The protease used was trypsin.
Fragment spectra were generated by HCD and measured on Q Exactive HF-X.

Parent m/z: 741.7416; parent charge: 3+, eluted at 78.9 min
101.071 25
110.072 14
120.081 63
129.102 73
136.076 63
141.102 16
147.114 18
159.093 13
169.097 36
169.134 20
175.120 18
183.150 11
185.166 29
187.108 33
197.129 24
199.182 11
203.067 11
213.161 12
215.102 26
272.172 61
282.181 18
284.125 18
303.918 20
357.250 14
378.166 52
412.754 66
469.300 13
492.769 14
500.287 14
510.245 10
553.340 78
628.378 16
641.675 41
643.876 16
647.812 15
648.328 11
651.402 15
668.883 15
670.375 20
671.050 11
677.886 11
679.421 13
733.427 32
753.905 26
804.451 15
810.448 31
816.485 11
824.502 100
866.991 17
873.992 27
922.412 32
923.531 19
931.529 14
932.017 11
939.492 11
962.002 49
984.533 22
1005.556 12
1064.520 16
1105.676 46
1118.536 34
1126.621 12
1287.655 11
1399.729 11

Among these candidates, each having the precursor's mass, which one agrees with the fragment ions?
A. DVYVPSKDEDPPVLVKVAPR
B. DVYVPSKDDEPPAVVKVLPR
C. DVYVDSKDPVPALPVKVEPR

Choice C, DVYVDSKDPVPALPVKVEPR. Matches (b and y ions) = 6 for A, 7 for B and 19 for C.

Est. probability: 0.99
Ion assignments:
* 824.502 = y7
* 553.340 = y10++
* 412.754 = y7++
* 136.076 = immonium Y
* 272.172 = y2
* 378.166 = b3
* 1105.676 = y10
* 169.097 = int PA
* 1118.536 = b10
* 187.108 = a2
* 922.412 = b8
* 873.992 = y16++
* 215.102 = b2
* 197.129 = int PV
* 670.375 = y18+++
* 169.134 = int PV-CO
* 923.531 = y17++
* 175.120 = y1
* 282.181 = int PAL
* 628.378 = y5
* 141.102 = int PA-CO
* 651.402 = y12++
* 500.287 = y4
* 469.300 = y8++
* 1399.729 = b13
* 816.485 = y15++
* 203.067 = int DS
* 510.245 = b9++